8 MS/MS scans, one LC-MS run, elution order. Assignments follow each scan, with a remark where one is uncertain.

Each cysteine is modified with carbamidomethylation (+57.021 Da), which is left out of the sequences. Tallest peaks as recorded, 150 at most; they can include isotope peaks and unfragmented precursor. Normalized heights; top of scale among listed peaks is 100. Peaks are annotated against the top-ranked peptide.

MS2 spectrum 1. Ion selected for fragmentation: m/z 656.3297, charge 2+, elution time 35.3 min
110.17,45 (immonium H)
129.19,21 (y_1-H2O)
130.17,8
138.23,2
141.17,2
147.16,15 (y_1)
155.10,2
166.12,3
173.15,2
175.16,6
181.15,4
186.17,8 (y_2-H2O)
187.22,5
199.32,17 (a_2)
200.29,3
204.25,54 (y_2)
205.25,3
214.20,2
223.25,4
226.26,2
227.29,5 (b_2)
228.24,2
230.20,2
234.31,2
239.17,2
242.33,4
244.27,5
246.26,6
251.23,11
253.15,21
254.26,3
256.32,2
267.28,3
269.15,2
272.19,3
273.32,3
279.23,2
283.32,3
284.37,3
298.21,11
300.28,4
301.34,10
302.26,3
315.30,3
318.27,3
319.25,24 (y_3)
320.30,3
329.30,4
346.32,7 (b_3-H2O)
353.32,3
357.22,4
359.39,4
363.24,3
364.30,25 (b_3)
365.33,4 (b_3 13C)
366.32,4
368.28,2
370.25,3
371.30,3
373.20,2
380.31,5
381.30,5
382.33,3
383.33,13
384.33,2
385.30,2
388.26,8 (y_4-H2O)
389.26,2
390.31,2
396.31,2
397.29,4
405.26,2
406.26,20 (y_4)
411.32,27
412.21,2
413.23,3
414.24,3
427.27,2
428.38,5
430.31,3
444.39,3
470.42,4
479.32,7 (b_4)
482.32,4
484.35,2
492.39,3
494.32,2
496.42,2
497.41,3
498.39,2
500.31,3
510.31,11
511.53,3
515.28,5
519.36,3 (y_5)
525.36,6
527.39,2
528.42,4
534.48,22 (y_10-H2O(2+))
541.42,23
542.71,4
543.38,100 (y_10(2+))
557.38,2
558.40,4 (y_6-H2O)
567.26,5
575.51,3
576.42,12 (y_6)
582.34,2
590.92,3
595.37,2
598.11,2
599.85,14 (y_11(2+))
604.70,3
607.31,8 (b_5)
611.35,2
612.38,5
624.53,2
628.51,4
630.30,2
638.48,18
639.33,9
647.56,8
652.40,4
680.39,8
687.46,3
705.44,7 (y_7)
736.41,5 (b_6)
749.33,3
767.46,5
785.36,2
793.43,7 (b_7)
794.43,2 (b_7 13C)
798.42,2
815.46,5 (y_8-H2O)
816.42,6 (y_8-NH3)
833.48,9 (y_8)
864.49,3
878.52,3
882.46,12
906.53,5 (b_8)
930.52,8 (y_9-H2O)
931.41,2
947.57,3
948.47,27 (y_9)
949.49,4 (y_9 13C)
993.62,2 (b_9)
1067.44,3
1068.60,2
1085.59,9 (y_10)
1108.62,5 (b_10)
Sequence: LLHDQEGLSN(+0.98)GK (99%)
Theoretical neutral mass: 1310.6466 Da
Backbone bonds with an ion: 11 of 11
Precursor neutral mass: 1310.645 Da
Residues the ladder does not order: none

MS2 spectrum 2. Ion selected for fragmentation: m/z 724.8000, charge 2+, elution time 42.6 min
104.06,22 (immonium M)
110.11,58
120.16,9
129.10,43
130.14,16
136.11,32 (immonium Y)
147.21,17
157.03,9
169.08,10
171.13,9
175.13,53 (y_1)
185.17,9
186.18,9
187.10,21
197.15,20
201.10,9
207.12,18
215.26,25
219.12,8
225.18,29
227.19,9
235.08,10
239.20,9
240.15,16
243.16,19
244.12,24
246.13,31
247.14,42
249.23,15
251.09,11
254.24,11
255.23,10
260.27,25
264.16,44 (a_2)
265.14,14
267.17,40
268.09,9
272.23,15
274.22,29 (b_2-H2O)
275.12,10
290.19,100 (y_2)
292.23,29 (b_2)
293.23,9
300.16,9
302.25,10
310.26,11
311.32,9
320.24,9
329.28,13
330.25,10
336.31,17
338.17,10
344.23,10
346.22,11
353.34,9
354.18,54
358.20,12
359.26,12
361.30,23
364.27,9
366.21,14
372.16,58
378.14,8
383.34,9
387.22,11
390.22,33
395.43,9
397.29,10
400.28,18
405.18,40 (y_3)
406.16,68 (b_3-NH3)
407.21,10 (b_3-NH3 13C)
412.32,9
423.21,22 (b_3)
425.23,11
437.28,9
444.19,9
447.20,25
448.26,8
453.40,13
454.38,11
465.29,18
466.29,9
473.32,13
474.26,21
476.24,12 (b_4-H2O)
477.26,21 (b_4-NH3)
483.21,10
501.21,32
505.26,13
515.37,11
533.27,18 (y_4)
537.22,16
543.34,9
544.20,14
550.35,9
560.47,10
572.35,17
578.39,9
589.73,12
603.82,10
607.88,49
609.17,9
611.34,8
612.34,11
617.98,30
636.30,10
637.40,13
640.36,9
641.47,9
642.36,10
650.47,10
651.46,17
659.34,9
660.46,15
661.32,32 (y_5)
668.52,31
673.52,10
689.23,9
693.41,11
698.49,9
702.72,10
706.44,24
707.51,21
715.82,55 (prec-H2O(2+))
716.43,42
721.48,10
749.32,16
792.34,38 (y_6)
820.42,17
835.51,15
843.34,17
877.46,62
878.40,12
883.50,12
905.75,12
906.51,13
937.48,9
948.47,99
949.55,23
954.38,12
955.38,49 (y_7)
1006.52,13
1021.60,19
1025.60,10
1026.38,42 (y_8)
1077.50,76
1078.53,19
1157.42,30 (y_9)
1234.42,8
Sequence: QYMAYMQQN(+0.98)DR (90%); QYMAYMQQ(+0.98)NDR (5%)
Positional isomers that this scan does not fully resolve.
Theoretical neutral mass: 1447.5860 Da
Backbone bonds with an ion: 9 of 10
Precursor neutral mass: 1447.585 Da
Residues the ladder does not order: Q1-Y2

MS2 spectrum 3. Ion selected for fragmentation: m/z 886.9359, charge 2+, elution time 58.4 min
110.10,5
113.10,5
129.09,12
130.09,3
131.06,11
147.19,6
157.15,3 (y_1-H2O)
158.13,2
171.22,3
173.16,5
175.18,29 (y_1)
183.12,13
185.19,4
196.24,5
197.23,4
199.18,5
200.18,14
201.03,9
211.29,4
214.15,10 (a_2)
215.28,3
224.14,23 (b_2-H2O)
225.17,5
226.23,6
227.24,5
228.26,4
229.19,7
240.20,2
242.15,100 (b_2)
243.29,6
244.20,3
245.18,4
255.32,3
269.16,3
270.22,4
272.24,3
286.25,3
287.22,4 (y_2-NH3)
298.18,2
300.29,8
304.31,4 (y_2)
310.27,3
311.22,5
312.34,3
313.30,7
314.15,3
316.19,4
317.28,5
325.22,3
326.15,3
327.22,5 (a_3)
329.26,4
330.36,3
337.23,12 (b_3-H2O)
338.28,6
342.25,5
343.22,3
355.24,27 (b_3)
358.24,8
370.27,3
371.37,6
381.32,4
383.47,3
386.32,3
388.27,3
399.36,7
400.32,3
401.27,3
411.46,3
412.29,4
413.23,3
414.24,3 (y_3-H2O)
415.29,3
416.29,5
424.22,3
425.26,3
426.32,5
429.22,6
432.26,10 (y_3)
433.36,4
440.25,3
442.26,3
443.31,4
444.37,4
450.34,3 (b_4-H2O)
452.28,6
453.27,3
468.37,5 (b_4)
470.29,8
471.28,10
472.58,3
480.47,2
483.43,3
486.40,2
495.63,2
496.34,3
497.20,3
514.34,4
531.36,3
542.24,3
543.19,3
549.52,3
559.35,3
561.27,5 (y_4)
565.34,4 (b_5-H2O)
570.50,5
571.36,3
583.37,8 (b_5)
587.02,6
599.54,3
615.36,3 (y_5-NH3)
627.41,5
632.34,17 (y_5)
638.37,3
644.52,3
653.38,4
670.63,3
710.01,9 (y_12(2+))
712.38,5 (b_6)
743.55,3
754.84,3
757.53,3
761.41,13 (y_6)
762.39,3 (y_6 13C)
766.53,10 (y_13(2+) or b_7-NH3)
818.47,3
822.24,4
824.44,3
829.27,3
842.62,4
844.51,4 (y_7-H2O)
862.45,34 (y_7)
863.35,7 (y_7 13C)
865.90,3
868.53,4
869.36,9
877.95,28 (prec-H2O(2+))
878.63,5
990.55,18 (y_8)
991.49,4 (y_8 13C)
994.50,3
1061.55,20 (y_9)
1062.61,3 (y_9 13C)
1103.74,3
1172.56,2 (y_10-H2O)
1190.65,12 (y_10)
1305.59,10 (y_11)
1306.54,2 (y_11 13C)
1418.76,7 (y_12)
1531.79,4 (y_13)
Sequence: (+42.01)-AQILDEAKTEAEQER (80%); something else (20%)
Precursor neutral mass: 1771.857 Da

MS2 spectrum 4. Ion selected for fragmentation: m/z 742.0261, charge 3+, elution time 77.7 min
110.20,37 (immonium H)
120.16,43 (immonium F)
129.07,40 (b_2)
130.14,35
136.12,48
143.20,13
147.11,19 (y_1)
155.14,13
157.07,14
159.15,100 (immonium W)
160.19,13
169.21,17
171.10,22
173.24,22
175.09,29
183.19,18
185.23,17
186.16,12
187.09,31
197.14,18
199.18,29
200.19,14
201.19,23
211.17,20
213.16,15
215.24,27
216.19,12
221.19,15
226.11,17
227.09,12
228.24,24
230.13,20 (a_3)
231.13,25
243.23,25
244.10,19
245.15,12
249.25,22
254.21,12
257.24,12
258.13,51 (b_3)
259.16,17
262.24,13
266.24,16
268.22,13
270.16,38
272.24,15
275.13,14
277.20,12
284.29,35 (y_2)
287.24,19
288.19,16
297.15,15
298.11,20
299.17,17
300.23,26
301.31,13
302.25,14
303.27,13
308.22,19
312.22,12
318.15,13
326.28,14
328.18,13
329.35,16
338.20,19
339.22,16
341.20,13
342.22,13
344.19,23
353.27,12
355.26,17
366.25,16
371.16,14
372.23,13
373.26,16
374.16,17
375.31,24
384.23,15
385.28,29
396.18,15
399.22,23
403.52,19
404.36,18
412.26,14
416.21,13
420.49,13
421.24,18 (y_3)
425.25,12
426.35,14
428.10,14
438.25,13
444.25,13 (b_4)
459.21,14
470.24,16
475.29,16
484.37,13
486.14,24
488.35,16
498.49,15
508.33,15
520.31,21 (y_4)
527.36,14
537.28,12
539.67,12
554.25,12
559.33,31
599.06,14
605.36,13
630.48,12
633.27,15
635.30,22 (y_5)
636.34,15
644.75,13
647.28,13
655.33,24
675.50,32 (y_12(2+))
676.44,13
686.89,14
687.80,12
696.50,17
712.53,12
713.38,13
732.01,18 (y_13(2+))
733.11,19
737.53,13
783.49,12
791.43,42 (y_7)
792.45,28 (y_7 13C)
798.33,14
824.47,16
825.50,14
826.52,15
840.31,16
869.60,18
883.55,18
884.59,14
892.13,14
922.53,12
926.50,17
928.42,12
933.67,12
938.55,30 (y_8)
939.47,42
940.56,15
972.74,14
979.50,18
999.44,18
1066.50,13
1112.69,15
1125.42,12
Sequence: AGEWTESIGPAWFGVDVHHK via the M+1 peak (99%)
Theoretical neutral mass: 2222.0545 Da
Backbone bonds with an ion: 12 of 19
Precursor neutral mass: 2223.056 Da (M+1 peak)
Residues the ladder does not order: A1-G2, T5-S7, G9-W12, G14-V15

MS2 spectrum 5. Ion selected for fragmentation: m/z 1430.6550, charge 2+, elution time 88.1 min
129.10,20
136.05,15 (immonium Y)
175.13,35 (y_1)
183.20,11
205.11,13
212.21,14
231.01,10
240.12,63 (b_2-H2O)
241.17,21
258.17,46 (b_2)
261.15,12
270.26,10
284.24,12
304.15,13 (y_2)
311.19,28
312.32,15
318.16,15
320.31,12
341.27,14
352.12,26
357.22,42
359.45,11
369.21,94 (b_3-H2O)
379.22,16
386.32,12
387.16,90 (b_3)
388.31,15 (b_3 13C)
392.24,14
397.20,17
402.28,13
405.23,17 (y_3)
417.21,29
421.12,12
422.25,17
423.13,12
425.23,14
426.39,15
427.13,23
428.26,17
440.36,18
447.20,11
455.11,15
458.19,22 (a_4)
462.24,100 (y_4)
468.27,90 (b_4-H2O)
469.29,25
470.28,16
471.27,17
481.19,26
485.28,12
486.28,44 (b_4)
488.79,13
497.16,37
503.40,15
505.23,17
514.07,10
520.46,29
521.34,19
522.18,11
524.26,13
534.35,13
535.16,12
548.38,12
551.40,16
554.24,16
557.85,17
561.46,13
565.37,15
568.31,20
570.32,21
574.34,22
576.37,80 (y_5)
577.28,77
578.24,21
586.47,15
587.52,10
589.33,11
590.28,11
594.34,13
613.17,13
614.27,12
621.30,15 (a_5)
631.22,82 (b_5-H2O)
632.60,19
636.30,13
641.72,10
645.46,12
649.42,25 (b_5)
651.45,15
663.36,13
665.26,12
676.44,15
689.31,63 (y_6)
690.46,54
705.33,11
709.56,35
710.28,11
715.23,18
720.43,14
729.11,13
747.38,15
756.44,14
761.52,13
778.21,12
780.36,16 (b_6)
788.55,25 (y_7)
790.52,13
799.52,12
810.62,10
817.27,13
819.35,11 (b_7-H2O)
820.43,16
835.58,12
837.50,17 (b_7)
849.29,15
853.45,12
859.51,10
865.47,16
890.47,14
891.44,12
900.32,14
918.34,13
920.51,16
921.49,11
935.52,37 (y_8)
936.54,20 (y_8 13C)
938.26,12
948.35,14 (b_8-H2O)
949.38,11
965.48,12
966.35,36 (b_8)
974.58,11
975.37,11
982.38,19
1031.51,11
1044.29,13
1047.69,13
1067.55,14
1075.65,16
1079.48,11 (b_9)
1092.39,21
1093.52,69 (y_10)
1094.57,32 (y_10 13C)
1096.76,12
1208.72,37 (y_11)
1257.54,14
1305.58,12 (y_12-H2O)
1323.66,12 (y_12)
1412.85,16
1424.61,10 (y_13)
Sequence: EQEVYMGEIPLM(+15.99)TDN(+0.98)GTFVINGTER (98%)
Theoretical neutral mass: 2859.2943 Da
Backbone bonds with an ion: 20 of 24
Precursor neutral mass: 2859.295 Da
Residues the ladder does not order: E1-Q2, P10-M12, G16-T17

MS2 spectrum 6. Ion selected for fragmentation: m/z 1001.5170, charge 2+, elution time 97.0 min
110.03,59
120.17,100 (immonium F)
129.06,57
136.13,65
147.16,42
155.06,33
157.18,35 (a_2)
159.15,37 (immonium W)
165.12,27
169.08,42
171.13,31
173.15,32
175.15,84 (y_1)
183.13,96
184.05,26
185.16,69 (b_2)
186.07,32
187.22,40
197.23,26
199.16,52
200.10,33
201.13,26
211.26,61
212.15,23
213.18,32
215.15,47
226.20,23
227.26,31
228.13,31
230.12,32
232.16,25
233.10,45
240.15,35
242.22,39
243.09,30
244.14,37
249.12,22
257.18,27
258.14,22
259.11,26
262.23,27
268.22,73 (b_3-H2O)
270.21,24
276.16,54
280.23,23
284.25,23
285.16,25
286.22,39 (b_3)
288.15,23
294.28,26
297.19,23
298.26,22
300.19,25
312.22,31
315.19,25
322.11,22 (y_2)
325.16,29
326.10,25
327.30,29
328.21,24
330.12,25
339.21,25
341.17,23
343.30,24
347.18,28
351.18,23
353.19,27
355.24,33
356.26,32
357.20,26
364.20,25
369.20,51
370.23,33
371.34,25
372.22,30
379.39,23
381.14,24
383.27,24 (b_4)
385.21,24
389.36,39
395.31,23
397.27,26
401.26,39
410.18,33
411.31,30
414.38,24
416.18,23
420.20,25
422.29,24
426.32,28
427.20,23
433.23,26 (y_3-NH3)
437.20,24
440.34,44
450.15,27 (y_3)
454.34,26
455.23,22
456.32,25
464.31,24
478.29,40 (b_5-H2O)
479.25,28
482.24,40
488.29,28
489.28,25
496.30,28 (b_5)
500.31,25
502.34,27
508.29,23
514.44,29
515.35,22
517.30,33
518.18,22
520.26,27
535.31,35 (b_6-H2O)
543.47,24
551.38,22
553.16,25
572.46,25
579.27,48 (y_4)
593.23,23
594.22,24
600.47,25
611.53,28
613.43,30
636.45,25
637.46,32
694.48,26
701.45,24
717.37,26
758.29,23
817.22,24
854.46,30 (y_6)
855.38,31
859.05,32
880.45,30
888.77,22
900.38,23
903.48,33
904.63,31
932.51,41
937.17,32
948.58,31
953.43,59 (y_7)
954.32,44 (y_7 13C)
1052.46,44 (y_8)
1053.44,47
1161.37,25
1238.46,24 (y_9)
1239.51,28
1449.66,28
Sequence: IATPLGPLWVVCDEQFR via the M+1 peak (99%)
Theoretical neutral mass: 2000.0190 Da
Backbone bonds with an ion: 12 of 16
Precursor neutral mass: 2001.019 Da (M+1 peak)
Residues the ladder does not order: I1-A2, G6-L8, C12-D13

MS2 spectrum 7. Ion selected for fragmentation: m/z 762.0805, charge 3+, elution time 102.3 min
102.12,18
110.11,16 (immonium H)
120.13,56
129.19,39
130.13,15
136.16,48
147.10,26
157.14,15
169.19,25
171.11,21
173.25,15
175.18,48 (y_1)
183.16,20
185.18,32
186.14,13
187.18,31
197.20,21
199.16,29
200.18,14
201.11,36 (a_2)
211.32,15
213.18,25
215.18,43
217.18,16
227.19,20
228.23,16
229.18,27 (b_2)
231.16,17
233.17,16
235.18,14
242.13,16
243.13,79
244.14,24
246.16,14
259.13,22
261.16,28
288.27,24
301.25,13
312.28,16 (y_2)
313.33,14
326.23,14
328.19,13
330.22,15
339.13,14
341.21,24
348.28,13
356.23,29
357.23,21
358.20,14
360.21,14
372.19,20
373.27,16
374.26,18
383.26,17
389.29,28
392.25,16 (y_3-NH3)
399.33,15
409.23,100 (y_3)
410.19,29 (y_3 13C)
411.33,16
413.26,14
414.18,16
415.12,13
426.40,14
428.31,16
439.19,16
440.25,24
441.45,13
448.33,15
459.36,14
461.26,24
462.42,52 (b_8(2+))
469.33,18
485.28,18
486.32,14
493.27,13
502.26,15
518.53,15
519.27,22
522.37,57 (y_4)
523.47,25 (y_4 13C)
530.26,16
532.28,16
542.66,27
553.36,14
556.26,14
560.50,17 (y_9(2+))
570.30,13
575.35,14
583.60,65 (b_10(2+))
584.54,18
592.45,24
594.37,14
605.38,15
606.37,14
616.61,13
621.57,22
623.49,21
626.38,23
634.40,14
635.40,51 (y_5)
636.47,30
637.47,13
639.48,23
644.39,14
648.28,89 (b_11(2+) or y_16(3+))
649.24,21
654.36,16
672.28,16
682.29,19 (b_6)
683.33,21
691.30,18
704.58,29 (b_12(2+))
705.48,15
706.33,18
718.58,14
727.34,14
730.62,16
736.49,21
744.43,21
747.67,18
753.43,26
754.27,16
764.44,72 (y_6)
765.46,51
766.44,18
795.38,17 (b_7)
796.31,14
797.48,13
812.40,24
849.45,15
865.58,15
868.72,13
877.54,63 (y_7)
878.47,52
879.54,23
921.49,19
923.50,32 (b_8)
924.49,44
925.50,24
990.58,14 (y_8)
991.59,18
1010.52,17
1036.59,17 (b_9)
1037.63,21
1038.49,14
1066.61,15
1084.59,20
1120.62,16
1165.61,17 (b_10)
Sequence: (+26.02)-TTNTHTLQIEEILELLPHR (45%); something else (55%)
Precursor neutral mass: 2283.220 Da

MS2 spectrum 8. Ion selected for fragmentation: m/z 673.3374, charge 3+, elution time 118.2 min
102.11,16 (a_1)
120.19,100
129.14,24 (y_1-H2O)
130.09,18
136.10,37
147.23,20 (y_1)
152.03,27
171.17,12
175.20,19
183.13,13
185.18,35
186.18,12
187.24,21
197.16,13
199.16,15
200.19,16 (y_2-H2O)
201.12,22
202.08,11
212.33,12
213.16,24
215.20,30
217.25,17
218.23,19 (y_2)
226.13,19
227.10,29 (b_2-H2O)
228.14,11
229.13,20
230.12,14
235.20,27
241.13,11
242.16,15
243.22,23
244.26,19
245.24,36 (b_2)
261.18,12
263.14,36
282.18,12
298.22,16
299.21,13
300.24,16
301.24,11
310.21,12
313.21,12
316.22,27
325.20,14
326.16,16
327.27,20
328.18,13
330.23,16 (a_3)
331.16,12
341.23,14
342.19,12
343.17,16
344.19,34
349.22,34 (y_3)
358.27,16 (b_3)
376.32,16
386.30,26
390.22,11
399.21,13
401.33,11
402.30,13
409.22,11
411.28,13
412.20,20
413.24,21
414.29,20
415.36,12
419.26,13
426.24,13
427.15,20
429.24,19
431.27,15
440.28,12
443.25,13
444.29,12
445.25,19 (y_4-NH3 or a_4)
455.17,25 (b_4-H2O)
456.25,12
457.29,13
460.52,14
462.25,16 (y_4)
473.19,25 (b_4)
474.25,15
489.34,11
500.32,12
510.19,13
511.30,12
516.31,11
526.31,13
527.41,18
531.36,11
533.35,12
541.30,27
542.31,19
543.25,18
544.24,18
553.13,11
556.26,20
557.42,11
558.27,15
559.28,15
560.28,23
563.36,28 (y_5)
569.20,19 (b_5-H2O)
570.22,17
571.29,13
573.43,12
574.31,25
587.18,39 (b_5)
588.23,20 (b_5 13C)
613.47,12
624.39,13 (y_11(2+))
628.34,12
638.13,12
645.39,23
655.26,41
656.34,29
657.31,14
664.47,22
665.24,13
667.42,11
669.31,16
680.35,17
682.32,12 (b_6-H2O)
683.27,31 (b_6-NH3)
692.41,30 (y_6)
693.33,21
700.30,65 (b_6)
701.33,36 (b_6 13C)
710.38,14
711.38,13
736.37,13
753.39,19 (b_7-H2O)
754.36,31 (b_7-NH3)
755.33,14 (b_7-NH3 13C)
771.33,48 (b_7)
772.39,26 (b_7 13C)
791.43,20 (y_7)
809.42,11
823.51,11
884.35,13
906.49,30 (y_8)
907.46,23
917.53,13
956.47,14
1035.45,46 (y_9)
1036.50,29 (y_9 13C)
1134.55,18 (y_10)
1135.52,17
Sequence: (+42.01)-SDLDNLALVEDVETIMAK (85%); something else (15%)
Theoretical neutral mass: 2016.9925 Da
Backbone bonds with an ion: 16 of 17
Precursor neutral mass: 2016.990 Da
Residues the ladder does not order: S1-D2

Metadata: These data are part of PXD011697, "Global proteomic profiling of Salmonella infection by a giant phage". Organism of origin: Salmonella phage SPN3US. Recorded for this sample: material: cells; medium: M9CA medium with glucose. The proteins underwent trypsin digestion. The measurements were made on Orbitrap Fusion Lumos. Fragments were measured at unit resolution, so match them within 0.5 m/z.